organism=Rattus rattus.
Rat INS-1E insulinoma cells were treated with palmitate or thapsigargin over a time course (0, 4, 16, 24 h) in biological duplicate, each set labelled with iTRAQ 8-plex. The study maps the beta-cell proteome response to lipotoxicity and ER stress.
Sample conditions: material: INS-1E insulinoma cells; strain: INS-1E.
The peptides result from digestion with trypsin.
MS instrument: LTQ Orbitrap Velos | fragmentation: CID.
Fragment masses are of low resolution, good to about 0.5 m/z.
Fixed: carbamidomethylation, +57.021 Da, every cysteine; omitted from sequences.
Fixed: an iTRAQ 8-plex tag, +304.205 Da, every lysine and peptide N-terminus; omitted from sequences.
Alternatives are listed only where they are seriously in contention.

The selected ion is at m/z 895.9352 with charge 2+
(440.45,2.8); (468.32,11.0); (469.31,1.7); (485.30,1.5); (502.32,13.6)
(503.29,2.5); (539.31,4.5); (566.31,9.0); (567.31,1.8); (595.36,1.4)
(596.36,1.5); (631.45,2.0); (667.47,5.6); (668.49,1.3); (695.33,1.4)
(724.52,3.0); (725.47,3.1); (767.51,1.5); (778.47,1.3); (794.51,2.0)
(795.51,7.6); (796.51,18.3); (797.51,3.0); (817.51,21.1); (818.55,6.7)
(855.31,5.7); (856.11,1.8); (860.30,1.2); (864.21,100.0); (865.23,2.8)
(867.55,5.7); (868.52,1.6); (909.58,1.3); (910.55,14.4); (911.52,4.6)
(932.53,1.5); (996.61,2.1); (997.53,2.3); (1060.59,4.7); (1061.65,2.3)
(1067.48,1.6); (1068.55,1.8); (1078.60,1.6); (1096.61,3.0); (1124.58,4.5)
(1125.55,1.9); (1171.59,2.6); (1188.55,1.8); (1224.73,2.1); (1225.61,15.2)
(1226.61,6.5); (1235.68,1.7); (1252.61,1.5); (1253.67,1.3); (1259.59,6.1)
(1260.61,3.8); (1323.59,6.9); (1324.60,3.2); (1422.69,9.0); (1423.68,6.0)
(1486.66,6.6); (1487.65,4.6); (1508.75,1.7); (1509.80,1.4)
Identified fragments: 566.31 y4 | 695.33 y5 +E | 996.61 y8 +DSV | 1124.58 y10 +GA | 1323.59 y12 +AQ | 468.32 b1 +Y | 539.31 b2 +A | 667.47 b3 +Q | 724.52 b4 +G | 795.51 b5 +A | 910.55 b6 +D | 997.53 b7 +S | 1096.61 b8 +V | 1225.61 b9 +E | 440.45 a1 | 567.31 y4 iso1 | 668.49 b3 iso1 | 911.52 b6 iso1 | 1125.55 y10 iso1 | 1226.61 b9 iso1 | 1324.60 y12 iso1
Suggested sequence: YAQGADSVEPM[+15.9949]FR
How sure: very strong, 99%
Molecular formula: C71[13C]7H119N20[15N]O25S
Theoretical neutral mass: 1789.8612 Da
Bond coverage: 9 of 12
Order not fixed by the main ion series: P10-R13